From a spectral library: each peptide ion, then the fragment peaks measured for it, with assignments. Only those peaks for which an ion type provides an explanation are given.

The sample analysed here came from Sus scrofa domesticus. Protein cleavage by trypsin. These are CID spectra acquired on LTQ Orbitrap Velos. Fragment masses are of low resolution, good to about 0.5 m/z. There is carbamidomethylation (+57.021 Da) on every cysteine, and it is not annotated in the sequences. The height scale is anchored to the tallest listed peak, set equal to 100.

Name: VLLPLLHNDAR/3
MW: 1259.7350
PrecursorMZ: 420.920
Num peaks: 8
185.18 16 a2
213.28 18 b2
246.23 7 y2
350.46 4 y9^3
468.33 30 y8^2
515.97 4 y9-18^2
525.04 100 y9^2
581.74 11 y10^2
Posterior probability: 0.99

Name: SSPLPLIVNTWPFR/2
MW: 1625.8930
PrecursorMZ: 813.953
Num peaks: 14
254.17 27 b3-18
272.21 27 b3
419.34 89 y3
605.29 37 y4
622.16 83 y10^2
706.47 33 y5
708.63 53 b7
820.56 41 y6
919.66 100 y7
921.64 55 b9
922.71 41 b9 isotope
1022.69 67 b10
1032.67 50 y8
1224.76 50 y10-18
Posterior probability: 0.99